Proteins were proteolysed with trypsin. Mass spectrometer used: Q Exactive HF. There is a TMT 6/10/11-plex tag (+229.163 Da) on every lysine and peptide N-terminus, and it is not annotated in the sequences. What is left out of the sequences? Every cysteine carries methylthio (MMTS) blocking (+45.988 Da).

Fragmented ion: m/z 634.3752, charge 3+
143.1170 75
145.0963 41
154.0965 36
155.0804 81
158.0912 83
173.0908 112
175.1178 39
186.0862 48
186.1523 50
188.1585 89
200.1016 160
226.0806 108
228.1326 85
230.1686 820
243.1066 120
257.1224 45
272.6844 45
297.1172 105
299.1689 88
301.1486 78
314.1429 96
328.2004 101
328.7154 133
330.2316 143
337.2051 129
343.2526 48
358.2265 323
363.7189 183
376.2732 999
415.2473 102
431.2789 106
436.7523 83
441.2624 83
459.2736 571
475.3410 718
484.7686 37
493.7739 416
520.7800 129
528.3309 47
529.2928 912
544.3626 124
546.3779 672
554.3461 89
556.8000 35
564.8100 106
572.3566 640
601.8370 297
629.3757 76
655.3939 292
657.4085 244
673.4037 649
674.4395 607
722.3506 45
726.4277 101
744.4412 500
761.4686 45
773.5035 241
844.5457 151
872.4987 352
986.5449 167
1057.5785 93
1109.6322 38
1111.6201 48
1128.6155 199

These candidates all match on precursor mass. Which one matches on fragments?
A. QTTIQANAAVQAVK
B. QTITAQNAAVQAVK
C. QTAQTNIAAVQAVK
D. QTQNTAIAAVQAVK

B
Matching b and y ions: 13 for A, 15 for B, 11 for C and 11 for D.

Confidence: 99%
Ions assigned: y1 376.2732 | cleaved tag 230.1686 | y2 475.3410 | y3 546.3779 | b4 673.4037 | b3 572.3566 | y4 674.4395 | b2 459.2736 | b5 744.4412 | b6 872.4987 | b1 358.2265 | b4-H2O 655.3939 | y4-NH3 657.4085 | y5 773.5035 | b9 1128.6155 | b7 986.5449 | int. AQ 200.1016 | y6 844.5457 | a1 330.2316 | a3 544.3626 | int. QN 243.1066 | int. TA 173.0908 | a2 431.2789 | b5-H2O 726.4277 | int. AQN 314.1429 | b8 1057.5785 | b3-H2O 554.3461 | int. AVQ 299.1689 | int. VQ 228.1326 | int. NA-CO 158.0912 | b2-H2O 441.2624 | int. TA-H2O 155.0804 | int. TAQ 301.1486 | int. NA 186.0862 | int. NAA 257.1224 | int. TA-CO 145.0963